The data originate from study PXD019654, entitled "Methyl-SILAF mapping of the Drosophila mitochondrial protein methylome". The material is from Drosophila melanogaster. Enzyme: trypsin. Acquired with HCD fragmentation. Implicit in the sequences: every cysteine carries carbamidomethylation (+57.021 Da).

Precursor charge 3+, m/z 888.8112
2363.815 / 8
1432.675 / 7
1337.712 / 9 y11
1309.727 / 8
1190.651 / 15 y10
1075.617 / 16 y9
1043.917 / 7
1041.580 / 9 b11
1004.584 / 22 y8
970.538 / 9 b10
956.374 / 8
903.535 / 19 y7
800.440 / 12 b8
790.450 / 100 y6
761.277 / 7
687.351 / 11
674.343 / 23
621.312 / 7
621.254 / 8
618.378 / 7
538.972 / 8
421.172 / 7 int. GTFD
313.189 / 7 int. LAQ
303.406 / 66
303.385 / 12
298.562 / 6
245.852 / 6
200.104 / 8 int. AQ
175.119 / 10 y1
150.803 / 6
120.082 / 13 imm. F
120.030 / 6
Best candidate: IGIAAQM[Oxidation]VGLAQGTFDATIPYLLER, 0.90
Calculated monoisotopic mass: 2663.3993 Da | Bond coverage: 10 of 24 | Measured neutral mass: 2663.412 Da | Residues whose order the peaks leave open: I1-V8, G9-L10, Q12-T14, P20-E24